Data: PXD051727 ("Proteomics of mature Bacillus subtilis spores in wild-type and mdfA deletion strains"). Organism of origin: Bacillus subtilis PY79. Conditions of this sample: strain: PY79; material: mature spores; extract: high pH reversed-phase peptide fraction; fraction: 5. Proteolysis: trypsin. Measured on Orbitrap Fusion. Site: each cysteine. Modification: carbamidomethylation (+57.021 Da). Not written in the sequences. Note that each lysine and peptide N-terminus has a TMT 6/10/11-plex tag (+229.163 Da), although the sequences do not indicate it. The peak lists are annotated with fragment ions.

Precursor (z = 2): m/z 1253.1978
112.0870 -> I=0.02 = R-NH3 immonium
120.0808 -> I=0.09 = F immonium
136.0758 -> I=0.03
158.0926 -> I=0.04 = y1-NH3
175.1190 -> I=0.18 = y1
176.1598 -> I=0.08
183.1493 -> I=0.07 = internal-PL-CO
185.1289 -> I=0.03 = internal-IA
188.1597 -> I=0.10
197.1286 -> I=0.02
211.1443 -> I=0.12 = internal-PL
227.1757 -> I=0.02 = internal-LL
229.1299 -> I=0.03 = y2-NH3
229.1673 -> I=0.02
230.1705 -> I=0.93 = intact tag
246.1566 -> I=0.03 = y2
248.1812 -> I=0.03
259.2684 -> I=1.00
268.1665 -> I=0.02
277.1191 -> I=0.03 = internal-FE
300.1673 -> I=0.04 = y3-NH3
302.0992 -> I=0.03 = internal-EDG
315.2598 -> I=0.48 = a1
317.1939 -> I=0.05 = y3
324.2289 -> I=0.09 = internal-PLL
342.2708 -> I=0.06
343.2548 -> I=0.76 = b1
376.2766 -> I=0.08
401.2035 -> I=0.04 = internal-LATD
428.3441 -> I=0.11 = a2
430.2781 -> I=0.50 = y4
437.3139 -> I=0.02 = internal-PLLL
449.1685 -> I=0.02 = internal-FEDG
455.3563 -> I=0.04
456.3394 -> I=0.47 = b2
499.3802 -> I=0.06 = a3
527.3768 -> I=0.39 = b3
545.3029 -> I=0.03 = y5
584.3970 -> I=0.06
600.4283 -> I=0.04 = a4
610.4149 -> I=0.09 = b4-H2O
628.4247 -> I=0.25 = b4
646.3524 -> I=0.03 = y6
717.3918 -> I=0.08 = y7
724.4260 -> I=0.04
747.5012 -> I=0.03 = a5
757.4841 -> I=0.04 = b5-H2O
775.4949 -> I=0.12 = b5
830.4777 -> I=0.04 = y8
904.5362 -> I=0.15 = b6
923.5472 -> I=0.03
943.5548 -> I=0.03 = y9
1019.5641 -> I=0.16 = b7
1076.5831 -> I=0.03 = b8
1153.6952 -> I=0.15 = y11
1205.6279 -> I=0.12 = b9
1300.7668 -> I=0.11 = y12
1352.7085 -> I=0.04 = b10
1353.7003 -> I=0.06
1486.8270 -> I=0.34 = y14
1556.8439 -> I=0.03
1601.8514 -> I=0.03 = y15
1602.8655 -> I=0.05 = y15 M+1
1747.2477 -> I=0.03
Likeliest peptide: IIATFEDGEFPLLLATDIAAR [0.99]
Mods: only the fixed ones
Error: +3.2 ppm
Intensity explained: 79%
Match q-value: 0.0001
Neutral mass: 2504.381 Da
Residues whose order the peaks leave open: P11-L12